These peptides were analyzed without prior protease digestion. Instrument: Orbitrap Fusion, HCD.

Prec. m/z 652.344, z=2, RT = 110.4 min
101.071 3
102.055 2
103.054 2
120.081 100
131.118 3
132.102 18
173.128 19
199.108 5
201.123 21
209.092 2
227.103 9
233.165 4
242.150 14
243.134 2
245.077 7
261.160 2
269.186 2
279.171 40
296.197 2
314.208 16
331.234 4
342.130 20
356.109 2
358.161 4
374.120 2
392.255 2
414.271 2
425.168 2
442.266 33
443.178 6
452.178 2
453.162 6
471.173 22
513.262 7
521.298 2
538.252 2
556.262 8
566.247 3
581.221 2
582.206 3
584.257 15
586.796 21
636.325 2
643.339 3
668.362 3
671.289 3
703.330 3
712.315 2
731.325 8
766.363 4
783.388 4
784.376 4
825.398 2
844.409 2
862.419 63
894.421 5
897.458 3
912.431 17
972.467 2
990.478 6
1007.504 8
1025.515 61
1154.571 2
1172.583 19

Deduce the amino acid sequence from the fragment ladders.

The uncharged mass of the precursor at m/z 652.344 (2+) is 1302.673 Da.

From the C-terminus, the y series, with water plus one proton (19.018) as its origin:
y1 132.102: +113.084 = L/I
y2 279.171: +147.069 = F
y3 392.255: +113.084 = L/I
y4 521.298: +129.043 = E
y5 636.325: +115.027 = D
y7 862.419: +226.094 = a gap, perhaps E + P
y8 990.478: +128.059 = Q
Gap between the last y ion and the whole peptide (MH+): 313.20 = a gap that this step does not resolve

We read the b series from the N-terminus, starting from a proton (1.007):
b2 201.123: +200.116 = a gap, perhaps L/I + S, or T + V
b3 314.208: +113.085 = L/I
b4 442.266: +128.058 = Q
b6 668.362: +226.096 = a gap, perhaps E + P
b7 783.388: +115.026 = D
b8 912.431: +129.043 = E
b9 1025.515: +113.084 = L/I
b10 1172.583: +147.068 = F
Interval from the last b ion to the full peptide (MH+ less H2O): 113.09 = L/I

From these steps alone: (200.116 Da)LQ(226.096 Da)DELFL. Read L as L or I.

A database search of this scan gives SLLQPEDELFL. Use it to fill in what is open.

SL weighs 200.116, for the gap of 200.116.
PE weighs 226.095, for the gap of 226.096.
Its calculated mass is 1302.671 Da, and the precursor gives 1302.673.

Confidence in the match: confident
Peak identities:
132.102 → y1
279.171 → y2
392.255 → y3
521.298 → y4
636.325 → y5
862.419 → y7
990.478 → y8
201.123 → b2
314.208 → b3
442.266 → b4
668.362 → b6
783.388 → b7
912.431 → b8
1025.515 → b9
1172.583 → b10
261.160 → y2-H2O
844.409 → y7-H2O
972.467 → y8-H2O
296.197 → b3-H2O
766.363 → b7-NH3
894.421 → b8-H2O
1007.504 → b9-H2O
1154.571 → b10-H2O
173.128 → a2
414.271 → a4
643.339 → prec-H2O²⁺
199.108 → PE-CO internal
209.092 → PE-H2O internal
227.103 → PE internal
242.150 → LQ internal
243.134 → EL internal
245.077 → ED internal
342.130 → PED internal
356.109 → EDE-H2O internal
358.161 → DEL internal
374.120 → EDE internal
471.173 → PEDE internal
584.257 → PEDEL internal
731.325 → PEDELF internal
101.071 → imm Q
102.055 → imm E
120.081 → imm F